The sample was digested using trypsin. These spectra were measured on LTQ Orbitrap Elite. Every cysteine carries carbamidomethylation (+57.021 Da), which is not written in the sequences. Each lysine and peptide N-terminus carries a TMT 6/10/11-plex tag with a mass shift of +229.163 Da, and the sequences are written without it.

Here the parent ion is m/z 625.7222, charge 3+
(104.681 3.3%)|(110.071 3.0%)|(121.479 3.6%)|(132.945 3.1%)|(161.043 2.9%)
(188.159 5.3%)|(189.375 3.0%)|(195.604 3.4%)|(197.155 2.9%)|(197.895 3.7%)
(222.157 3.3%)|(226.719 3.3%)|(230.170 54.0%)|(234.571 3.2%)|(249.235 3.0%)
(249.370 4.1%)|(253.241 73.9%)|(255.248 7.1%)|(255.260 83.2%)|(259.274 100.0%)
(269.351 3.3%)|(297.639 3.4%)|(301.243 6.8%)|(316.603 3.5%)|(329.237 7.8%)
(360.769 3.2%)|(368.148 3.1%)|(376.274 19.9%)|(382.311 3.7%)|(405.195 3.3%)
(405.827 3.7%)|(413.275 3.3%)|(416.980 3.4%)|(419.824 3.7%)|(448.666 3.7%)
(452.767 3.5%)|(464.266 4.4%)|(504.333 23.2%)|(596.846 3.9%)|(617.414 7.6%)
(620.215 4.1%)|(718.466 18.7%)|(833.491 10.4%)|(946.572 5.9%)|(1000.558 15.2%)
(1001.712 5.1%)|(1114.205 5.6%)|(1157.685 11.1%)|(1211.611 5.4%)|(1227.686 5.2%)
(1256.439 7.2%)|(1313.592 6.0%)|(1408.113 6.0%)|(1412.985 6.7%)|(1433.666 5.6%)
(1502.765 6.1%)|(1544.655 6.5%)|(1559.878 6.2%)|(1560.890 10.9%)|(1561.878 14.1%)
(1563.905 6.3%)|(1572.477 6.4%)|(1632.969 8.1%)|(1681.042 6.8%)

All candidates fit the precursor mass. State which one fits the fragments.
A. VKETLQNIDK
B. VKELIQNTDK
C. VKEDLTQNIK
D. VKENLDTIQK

Best fit: D
Matched b and y ions stand at 2 for A, 2 for B, 2 for C and 8 for D.

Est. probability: 0.99
Peak labels:
230.170: cleaved tag
504.333: y2
376.274: y1
718.466: y4
1157.685: b6
833.491: y5
329.237: b1
617.414: y3
301.243: a1
946.572: y6